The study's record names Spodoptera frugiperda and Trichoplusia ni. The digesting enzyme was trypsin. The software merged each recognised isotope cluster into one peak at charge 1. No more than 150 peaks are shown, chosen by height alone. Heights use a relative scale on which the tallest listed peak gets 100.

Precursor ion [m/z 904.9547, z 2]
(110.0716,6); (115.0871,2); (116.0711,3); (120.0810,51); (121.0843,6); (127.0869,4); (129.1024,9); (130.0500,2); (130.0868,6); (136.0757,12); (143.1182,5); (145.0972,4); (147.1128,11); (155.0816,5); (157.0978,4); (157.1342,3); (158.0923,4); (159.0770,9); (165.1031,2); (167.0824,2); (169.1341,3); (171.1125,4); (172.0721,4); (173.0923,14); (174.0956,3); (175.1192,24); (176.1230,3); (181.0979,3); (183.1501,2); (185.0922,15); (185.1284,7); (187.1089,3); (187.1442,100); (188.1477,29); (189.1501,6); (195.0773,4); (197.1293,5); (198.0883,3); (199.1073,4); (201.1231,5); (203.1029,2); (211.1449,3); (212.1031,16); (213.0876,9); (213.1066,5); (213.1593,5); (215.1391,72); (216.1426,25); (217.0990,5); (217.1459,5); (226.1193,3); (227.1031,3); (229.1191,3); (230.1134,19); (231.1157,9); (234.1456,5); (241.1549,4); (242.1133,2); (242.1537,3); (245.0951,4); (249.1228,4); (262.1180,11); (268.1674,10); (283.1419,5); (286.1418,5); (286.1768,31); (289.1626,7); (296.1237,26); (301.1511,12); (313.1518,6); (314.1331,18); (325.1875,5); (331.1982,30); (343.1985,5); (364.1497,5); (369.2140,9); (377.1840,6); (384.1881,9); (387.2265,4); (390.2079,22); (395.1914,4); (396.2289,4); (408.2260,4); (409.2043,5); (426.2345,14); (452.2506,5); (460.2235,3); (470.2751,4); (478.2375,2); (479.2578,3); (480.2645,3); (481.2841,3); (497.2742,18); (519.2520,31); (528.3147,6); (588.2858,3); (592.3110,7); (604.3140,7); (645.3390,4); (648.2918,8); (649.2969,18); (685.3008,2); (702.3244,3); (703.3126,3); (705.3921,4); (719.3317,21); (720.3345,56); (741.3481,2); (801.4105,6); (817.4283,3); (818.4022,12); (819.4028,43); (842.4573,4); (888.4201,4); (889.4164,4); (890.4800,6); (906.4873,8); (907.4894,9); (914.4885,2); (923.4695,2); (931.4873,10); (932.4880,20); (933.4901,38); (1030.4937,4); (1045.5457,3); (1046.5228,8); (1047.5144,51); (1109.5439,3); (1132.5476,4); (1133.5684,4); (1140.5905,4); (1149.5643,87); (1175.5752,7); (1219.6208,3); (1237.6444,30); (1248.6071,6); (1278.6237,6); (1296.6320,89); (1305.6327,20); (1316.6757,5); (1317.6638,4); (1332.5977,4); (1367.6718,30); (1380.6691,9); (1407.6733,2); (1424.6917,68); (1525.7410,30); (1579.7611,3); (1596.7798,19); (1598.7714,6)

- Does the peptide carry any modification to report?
  No, none.

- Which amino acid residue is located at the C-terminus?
  Arginine (R)

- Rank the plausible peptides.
  TLATGAFTDLVAEETNR (0.99)

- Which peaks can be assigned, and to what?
  Imm-F at 120.08; Imm-F M+1 at 121.08; y1-NH3 at 158.09; y1 at 175.12; y1 M+1 at 176.12; a2 at 187.14; a2 M+1 at 188.15; a2 M+2 at 189.15; b2-H2O at 197.13; internal ATG-H2O at 212.10; internal ATG-H2O M+1 at 213.11; b2 at 215.14; b2 M+1 at 216.14; b2 M+2 at 217.15; internal ATG at 230.11; b3-H2O at 268.17; b3 at 286.18; y2 at 289.16; internal ATGA at 301.15; internal LATG at 343.20; internal FTD at 364.15; b4-H2O at 369.21; internal TGAF at 377.18; b4 at 387.23; y3 at 390.21; b5-H2O at 426.23; b6-H2O at 497.27; y4 at 519.25; y5 at 648.29; y6 at 719.33; y7 at 818.40; y8 at 931.49; y9 at 1046.52

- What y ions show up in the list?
  y1, y2, y3, y4, y5, y6, y7, y8 and y9.

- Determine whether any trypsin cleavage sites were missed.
  Missed sites: 0.

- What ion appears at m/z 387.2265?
  It is b4 at m/z 387.2265: the first 4 residues (TLAT), charge 1+.